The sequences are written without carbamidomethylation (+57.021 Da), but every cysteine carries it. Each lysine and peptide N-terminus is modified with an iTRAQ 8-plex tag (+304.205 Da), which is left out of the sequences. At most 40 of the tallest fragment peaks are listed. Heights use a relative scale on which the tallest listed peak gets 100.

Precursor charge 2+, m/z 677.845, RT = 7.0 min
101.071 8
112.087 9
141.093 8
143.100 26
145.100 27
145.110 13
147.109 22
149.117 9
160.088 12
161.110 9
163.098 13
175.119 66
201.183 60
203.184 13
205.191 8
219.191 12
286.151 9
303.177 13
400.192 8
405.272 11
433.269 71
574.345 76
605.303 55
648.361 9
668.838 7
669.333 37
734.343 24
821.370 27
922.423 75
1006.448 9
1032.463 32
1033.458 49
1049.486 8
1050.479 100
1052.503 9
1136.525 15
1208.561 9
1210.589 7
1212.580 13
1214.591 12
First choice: QTSESTNQR [confident, 99%]
Mods: only the fixed ones
Chemical formula: C46[13C]7H91N18[15N]O22
Bonds covered: 6 of 8
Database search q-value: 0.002
Observed mass: 1353.675 Da
Fragment ions:
101.07	Q immonium
112.09	R-NH3 immonium
175.12	y1
286.15	y2-NH3
303.18	y2
400.19	y3-NH3
405.27	a1
433.27	b1
605.30	y5
668.84	p-H2O^2+
669.33	p-NH3^2+
734.34	y6
821.37	y7
922.42	y8
1052.50	b7

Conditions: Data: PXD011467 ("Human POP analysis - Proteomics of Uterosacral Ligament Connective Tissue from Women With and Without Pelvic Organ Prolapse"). Species sampled: Homo sapiens. Experimental condition: material: uterosacral ligament connective tissue. Enzymatic digestion was performed using trypsin. MS instrument: Q Exactive.